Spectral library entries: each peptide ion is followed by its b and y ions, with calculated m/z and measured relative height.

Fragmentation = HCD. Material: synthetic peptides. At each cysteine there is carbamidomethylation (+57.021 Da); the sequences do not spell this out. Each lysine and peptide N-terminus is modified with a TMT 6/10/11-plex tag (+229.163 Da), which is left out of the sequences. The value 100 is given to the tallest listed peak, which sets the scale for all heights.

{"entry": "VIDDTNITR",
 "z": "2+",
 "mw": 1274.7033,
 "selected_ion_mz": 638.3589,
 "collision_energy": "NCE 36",
 "peaks": [[175.119, 46, "y1"], [276.167, 9, "y2"], [329.239, 47, "b1"], [389.251, 5, "y3"], [442.323, 18, "b2"], [503.294, 5, "y4"], [557.350, 43, "b3"], [604.341, 100, "y5"], [672.377, 75, "b4"], [719.368, 51, "y6"], [773.424, 19, "b5"], [834.395, 18, "y7"], [887.467, 62, "b6"], [947.479, 44, "y8"], [1000.551, 12, "b7"]]}

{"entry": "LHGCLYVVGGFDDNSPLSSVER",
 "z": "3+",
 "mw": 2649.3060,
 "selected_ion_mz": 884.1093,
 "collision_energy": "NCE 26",
 "peaks": [[175.119, 7, "y1"], [304.162, 4, "y2"], [343.254, 7, "b1"], [349.186, 7, "b4(2+)"], [403.230, 3, "y3"], [405.728, 40, "b5(2+)"], [480.313, 2, "b2"], [487.260, 100, "b6(2+)"], [490.262, 8, "y4"], [536.794, 72, "b7(2+)"], [577.294, 12, "y5"], [586.328, 19, "b8(2+)"], [614.839, 13, "b9(2+)"], [643.350, 20, "b10(2+)"], [683.318, 2, "y12(2+)"], [690.378, 3, "y6"], [697.365, 3, "b4"], [716.884, 3, "b11(2+)"], [740.339, 5, "y14(2+)"], [774.398, 8, "b12(2+)"], [787.431, 40, "y7"], [789.873, 8, "y15(2+)"], [810.449, 12, "b5"], [831.911, 7, "b13(2+)"], [874.463, 27, "y8"], [888.932, 8, "b14(2+)"], [932.448, 12, "b15(2+)"], [973.513, 18, "b6"], [988.506, 12, "y9"], [1072.581, 26, "b7"], [1103.533, 12, "y10"], [1171.650, 16, "b8"], [1218.560, 18, "y11"], [1228.671, 6, "b9"], [1285.693, 5, "b10"], [1365.628, 8, "y12"], [1422.650, 12, "y13"], [1479.671, 42, "y14"], [1578.740, 13, "y15"]]}

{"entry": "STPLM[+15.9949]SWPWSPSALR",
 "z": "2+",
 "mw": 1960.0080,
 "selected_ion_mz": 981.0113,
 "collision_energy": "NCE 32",
 "peaks": [[175.119, 33, "y1"], [288.203, 5, "y2"], [317.202, 36, "b1"], [359.240, 3, "y3"], [418.250, 94, "b2"], [543.325, 31, "y5"], [628.387, 24, "b4"], [630.357, 18, "y6"], [772.390, 4, "y13(2+)"], [775.422, 12, "b5"], [816.436, 8, "y7"], [822.914, 3, "y14(2+)"], [862.454, 15, "b6"], [913.489, 100, "y8"], [1048.533, 30, "b7"], [1099.568, 30, "y9"], [1186.600, 26, "y10"], [1331.666, 6, "b9"], [1333.636, 6, "y11"], [1418.698, 9, "b10"], [1543.773, 30, "y13"], [1644.820, 5, "y14"]]}

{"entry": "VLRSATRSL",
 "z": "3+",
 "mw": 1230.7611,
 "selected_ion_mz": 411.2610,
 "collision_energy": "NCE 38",
 "peaks": [[132.102, 51, "y1"], [219.134, 11, "y2"], [299.716, 36, "b3(2+)"], [329.239, 100, "b1"], [343.232, 7, "b4(2+)"], [375.235, 7, "y3"], [378.750, 11, "b5(2+)"], [395.730, 10, "y7(2+)"], [429.274, 21, "b6(2+)"], [442.323, 45, "b2"], [452.272, 14, "y8(2+)"], [476.283, 27, "y4"], [507.324, 3, "b7(2+)"], [547.320, 27, "y5"], [634.352, 49, "y6"]]}